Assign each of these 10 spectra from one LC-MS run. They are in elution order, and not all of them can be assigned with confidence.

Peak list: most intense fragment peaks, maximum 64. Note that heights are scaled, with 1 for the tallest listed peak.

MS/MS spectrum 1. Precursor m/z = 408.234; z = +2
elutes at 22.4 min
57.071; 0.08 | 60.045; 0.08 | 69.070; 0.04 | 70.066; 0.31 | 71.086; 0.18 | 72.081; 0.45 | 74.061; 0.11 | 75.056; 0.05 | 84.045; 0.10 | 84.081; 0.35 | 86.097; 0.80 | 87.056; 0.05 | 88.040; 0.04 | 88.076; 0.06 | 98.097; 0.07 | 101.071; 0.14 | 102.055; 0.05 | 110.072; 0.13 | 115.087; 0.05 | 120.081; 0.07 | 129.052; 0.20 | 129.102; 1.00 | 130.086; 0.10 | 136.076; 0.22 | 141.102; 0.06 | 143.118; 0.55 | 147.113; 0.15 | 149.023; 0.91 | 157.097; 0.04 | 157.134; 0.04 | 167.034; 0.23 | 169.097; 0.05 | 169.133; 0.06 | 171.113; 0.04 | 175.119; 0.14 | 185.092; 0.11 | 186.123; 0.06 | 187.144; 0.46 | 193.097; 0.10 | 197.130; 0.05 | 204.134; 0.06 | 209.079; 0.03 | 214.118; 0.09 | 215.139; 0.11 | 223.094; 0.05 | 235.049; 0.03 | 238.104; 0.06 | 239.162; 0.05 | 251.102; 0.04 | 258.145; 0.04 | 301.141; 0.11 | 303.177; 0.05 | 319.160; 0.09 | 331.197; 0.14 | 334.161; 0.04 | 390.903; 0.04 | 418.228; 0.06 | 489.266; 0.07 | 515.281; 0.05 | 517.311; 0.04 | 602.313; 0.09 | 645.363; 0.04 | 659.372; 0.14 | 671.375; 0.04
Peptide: (cam)-VGLASPSK
ID confidence: likely
Annotated peaks: a1 129.102, imm(L/I) 86.097, imm(V) 72.081, imm(K-NH3) 84.081, imm(P) 70.066, y1 147.113, y7 659.372, y3 331.197, y1-NH3 130.086, b2 214.118, imm(S) 60.045, y5 489.266, y4 418.228, a2 186.123, b1 157.097

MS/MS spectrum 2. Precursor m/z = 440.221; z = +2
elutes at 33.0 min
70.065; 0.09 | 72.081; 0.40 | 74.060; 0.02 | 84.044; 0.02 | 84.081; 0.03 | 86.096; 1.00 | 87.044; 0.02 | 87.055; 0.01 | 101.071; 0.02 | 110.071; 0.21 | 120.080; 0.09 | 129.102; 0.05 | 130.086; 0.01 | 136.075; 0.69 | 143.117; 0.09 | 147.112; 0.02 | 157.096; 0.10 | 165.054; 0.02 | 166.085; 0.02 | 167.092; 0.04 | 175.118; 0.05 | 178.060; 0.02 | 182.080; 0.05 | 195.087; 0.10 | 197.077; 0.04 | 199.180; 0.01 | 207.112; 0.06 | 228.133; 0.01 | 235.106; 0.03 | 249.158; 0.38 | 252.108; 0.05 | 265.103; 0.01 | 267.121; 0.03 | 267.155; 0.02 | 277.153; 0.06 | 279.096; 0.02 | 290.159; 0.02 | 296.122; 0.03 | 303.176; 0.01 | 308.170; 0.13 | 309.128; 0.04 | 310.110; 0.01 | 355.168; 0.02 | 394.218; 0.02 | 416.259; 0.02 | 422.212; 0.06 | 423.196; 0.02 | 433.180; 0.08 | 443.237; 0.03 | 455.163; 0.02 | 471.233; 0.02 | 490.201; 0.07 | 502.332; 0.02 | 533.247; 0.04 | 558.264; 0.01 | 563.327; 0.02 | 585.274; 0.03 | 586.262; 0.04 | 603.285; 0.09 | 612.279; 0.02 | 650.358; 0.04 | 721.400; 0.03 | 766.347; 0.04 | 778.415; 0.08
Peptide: LYLGHNY
ID confidence: probable
Molecular formula: C42H58N10O11
Calculated mass: 878.4287 Da
Backbone bonds with an ion: 6 of 6
Order not fixed by the main ion series: none
Annotated peaks: imm(L/I) 86.096, imm(Y) 136.075, a2 249.158, imm(H) 110.071, int LGH 308.170, int GH 195.087, y5 603.285, y3 433.180, y4 490.201, b2 277.153, int LGHN 422.212, int HN 252.108, y1 182.080, int GH-CO 167.092, y5-NH3 586.262, int GHN 309.128, y6 766.347, y2 296.122, int YLGH 471.233, y2-NH3 279.096, imm(N) 87.055

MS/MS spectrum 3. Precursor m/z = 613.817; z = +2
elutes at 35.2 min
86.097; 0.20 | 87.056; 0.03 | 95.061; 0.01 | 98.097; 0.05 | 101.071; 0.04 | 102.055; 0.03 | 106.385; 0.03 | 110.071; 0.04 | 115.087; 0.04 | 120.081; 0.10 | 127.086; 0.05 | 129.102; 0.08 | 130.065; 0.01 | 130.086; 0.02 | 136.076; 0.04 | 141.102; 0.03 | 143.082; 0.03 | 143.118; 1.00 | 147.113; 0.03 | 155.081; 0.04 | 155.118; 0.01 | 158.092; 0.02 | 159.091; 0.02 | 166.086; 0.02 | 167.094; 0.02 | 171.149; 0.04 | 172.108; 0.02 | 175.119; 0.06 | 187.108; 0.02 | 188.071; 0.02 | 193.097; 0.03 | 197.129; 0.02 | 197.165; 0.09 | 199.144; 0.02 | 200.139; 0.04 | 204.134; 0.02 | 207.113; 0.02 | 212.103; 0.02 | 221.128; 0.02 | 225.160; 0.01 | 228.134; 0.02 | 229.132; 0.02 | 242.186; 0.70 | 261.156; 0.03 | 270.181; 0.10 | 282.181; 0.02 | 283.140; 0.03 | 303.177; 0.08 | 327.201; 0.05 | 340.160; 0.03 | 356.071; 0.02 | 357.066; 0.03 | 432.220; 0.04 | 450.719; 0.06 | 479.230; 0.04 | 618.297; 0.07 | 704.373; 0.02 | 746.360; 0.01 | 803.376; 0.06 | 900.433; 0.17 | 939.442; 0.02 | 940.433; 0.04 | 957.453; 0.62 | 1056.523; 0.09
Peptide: (cam)-LVGPGQWEGAR
ID confidence: likely
Annotated peaks: a1 143.118, a2 242.186, y9 957.453, imm(L/I) 86.097, y8 900.433, b2 270.181, y10 1056.523, y3 303.177, y5 618.297, y1 175.119, y7 803.376, y8^2 450.719, int GP-CO 127.086, b3 327.201, imm(Q) 101.071, y9-NH3 940.433, y9^2 479.230, int GP 155.081, y4 432.220, int PGQ 283.140, int GPGQ 340.160, imm(E) 102.055, imm(W) 159.091, y1-NH3 158.092, y2-NH3 229.132, y9-H2O 939.442, int GPG 212.103, y6 746.360

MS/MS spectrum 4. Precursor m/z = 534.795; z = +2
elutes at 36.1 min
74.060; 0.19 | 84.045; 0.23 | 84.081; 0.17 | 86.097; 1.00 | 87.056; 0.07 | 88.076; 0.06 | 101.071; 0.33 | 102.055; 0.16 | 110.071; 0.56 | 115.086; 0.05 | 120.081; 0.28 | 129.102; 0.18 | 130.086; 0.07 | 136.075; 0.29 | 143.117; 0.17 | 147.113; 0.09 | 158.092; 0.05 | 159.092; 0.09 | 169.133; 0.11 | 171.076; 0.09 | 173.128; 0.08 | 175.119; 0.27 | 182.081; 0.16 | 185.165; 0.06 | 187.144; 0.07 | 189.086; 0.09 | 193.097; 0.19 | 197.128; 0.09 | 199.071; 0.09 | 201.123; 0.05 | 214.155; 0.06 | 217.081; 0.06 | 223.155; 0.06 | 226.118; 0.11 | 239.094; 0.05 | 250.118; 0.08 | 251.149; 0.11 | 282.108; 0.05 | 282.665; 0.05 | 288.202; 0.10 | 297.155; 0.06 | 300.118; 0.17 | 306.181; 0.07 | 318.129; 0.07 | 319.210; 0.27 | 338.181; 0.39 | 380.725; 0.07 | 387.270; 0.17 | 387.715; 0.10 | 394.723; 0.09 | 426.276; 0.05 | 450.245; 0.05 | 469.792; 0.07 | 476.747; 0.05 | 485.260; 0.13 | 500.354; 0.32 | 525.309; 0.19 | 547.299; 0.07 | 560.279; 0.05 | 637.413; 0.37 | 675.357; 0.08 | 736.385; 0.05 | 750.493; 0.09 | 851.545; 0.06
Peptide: VPQAIHQLY
ID confidence: possible
Annotated peaks: imm(L/I) 86.097, imm(H) 110.071, imm(Q) 101.071, imm(Y) 136.075, imm(Q-NH3) 84.045, y1 182.081, y8^2 485.260, a2 169.133, b7^2 387.715, b2 197.128, int PQAIHQ 675.357, int PQAIH 547.299, int PQA 297.155, y4 560.279, y8-NH3^2 476.747, int QAIH 450.245

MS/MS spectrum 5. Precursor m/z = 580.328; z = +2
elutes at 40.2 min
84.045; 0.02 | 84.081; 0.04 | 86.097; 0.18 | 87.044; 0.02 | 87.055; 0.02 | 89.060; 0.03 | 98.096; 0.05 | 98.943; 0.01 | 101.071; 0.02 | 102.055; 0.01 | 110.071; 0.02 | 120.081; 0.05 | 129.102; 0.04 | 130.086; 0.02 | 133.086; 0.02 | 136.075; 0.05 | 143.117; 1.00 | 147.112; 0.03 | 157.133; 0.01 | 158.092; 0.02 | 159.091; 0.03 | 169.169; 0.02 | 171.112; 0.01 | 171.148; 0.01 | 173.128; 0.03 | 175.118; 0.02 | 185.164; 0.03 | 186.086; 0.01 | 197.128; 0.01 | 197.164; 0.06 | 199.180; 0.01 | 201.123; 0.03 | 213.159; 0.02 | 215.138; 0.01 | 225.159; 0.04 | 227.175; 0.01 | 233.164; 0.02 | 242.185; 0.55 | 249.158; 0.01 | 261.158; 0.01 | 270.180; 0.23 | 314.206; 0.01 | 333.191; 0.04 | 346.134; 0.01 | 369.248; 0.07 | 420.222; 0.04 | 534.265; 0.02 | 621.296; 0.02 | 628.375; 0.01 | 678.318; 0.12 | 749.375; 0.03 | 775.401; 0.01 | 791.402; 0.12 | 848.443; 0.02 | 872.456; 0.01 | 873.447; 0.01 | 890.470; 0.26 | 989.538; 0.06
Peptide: (cam)-IVVLGSNSWK
ID confidence: probable
Molecular formula: C53H86N14O15
Calculated mass: 1158.6397 Da
Backbone bonds with an ion: 9 of 9
Order not fixed by the main ion series: none
Annotated peaks: a1 143.117, a2 242.185, y8 890.470, b2 270.180, imm(L/I) 86.097, y7 791.402, y6 678.318, b3 369.248, y9 989.538, y2 333.191, y1-H2O 129.102, y3 420.222, imm(K-NH3) 84.081, y1 147.112, int VL-CO 185.164, imm(W) 159.091, y5 621.296, y4 534.265, imm(N) 87.055, y1-NH3 130.086, int VL 213.159, int GSNS 346.134, b1 171.112, y8-NH3 873.447, y8-H2O 872.456

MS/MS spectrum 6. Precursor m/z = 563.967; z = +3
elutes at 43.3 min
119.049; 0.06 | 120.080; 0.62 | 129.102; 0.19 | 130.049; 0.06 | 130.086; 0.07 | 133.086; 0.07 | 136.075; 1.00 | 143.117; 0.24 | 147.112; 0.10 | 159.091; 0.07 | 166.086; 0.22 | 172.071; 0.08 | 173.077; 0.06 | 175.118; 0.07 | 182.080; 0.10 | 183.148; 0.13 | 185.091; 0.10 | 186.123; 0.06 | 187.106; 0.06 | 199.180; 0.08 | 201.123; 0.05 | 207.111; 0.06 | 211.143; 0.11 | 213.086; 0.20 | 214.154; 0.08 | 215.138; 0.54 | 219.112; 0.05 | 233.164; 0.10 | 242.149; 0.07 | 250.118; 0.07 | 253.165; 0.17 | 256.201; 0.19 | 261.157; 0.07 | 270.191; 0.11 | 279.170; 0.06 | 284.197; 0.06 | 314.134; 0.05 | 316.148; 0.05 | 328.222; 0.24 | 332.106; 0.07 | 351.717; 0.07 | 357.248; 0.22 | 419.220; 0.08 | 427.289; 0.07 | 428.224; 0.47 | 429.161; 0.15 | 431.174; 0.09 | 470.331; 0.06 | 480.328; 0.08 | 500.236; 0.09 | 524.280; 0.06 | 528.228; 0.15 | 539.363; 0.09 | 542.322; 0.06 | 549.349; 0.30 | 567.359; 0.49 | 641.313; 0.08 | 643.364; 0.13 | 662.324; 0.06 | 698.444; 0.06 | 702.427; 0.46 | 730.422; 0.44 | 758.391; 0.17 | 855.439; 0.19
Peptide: (cam)-KFLEQEC(cam)DILPLK
ID confidence: unlikely
Other contenders: K(cam)FLEQEC(cam)DILPLK [unlikely]
Annotated peaks, assuming the first: imm(F) 120.080, y3 357.248, y1-H2O 129.102, y1 147.112, y1-NH3 130.086, b1 186.123, y6 698.444, y4 470.331

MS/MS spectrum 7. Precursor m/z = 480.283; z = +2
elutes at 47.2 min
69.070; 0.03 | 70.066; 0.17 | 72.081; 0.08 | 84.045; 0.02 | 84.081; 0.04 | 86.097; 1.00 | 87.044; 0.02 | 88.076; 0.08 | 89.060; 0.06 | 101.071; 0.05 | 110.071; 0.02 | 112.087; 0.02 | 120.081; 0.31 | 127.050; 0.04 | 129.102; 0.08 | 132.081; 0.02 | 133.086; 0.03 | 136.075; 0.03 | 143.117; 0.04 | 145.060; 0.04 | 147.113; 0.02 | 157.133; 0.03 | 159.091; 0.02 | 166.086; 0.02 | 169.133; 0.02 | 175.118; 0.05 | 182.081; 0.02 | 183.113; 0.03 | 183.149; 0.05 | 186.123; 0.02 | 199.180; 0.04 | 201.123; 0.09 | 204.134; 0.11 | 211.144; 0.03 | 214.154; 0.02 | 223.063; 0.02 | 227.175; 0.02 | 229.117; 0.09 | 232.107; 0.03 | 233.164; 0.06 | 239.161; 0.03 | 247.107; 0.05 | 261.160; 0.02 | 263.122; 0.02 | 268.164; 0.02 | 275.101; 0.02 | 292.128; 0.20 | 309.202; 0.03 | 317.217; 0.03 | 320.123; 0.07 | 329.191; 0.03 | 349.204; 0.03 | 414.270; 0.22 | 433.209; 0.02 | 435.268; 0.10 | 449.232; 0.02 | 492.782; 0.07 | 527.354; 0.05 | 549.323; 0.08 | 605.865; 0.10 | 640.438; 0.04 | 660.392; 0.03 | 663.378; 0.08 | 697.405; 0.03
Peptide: (cam)-DFLIPIGK
ID confidence: likely
Annotated peaks: imm(L/I) 86.097, imm(F) 120.081, y4 414.270, a2 292.128, imm(P) 70.066, y2 204.134, y1-H2O 129.102, b2 320.123, int FL-CO 233.164, y5 527.354, int IP-CO 183.149, imm(K-NH3) 84.081, a1 145.060, int LI-CO 199.180, y6 640.438, int IP 211.144, y3 317.217, y1 147.113, int LI 227.175, int PIG 268.164, y2-H2O 186.123, b3 433.209, int FL 261.160

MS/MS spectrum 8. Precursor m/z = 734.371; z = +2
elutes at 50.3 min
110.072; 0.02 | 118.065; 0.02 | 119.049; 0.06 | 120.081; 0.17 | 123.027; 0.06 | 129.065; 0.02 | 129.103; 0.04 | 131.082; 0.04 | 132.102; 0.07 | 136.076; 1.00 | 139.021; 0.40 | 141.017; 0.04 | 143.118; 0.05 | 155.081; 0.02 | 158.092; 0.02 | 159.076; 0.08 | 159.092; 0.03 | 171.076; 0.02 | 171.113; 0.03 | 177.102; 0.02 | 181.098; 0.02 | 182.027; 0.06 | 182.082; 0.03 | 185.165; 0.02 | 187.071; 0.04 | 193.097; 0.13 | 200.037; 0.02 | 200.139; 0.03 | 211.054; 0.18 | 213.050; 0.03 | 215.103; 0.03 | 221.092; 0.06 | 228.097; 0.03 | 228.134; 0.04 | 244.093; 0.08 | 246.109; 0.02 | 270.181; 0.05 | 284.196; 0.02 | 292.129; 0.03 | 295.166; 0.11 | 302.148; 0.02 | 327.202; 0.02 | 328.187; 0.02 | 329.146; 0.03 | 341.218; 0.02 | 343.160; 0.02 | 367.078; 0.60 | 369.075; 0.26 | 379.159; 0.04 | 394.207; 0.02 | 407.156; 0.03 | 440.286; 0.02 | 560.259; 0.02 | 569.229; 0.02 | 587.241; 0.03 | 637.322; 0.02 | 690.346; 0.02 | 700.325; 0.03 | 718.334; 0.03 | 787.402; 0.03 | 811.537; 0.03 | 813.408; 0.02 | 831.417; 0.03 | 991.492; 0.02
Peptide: SASTSGGGILVDAGYL
ID confidence: probable
Molecular formula: C63H102N16O24
Calculated mass: 1466.7253 Da
Backbone bonds with an ion: 6 of 15
Order not fixed by the main ion series: S1-A2, T4-I9, V11-G14
Annotated peaks: imm(Y) 136.076, y2 295.166, b2 159.076, int DAG 244.093, y1 132.102, int GGI 228.134, a2 131.082, int AGY 292.129, b9 718.334, int DAGY 407.156, b9-H2O 700.325, b10 831.417, b4-H2O 329.146, b8-H2O 587.241, b3-H2O 228.097, b3 246.109, int VDAG 343.160, int GGIL 341.218, int LVD 328.187, a9 690.346, int GIL 284.196, b10-H2O 813.408, y6 637.322

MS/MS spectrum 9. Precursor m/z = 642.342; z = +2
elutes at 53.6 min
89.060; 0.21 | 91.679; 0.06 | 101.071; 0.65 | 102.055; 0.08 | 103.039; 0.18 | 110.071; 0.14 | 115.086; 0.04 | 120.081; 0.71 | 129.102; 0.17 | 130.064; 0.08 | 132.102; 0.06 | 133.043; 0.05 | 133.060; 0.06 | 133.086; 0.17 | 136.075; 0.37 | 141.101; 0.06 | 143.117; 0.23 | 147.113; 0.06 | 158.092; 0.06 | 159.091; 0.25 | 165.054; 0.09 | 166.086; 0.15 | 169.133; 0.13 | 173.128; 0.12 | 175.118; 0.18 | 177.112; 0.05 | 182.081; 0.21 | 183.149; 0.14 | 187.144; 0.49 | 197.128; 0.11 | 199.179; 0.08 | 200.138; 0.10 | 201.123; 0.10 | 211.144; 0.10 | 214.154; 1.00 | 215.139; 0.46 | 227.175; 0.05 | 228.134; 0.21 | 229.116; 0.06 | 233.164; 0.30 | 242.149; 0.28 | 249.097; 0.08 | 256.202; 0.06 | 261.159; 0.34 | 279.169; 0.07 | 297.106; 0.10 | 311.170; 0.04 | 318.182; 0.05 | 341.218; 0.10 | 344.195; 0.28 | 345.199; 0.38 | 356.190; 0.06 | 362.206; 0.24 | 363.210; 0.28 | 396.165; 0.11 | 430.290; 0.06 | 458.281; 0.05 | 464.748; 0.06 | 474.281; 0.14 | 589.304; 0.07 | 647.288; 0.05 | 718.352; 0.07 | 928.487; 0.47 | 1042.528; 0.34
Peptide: (cam)-ALNPLEDWLR
ID confidence: likely
Annotated peaks: a2 214.154, a1 101.071, y7 928.487, y8 1042.528, b2 242.149, imm(W) 159.091, y1 175.118, y3 474.281, imm(E) 102.055, y5 718.352, y4 589.304, y7^2 464.748, y1-NH3 158.092, b3 356.190

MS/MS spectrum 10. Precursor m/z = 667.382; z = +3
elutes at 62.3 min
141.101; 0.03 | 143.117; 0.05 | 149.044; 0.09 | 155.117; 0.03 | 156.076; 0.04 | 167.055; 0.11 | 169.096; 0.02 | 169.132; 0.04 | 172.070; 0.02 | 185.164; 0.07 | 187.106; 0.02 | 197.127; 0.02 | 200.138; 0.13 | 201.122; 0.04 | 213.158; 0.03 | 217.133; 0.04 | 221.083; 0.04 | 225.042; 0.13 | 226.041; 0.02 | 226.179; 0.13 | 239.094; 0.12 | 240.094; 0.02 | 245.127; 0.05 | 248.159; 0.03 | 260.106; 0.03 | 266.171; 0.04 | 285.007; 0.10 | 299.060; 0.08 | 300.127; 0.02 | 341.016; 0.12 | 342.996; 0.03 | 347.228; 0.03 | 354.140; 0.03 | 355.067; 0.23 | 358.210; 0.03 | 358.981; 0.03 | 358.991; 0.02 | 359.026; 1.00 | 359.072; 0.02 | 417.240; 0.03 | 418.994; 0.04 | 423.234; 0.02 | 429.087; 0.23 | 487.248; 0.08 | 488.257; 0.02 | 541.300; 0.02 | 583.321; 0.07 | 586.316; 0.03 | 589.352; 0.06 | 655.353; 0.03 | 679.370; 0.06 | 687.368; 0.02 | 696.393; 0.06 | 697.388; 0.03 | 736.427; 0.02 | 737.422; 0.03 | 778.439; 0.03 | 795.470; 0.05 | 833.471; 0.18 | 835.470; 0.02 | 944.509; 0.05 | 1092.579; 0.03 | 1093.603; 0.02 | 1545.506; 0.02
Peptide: LVNNAALVIMQPFLEVTK
ID confidence: confident
Molecular formula: C92H154N22O25S
Calculated mass: 1999.1176 Da
Backbone bonds with an ion: 10 of 17
Order not fixed by the main ion series: L1-V2, N3-A6, M10-Q11, L14-E15, T17-K18
Annotated peaks: y7 833.471, b6 583.321, a2 185.164, y5 589.352, b7 696.393, b7-NH3 679.370, y8-NH3 944.509, b8 795.470, y7^2 417.240, b8-NH3 778.439, b2 213.158, y2 248.159, y9 1092.579, y3 347.228, y6 736.427, b4-H2O 423.234

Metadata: Experimental condition: material: lung. Proteolysis was carried out with trypsin. Fragmentation = HCD.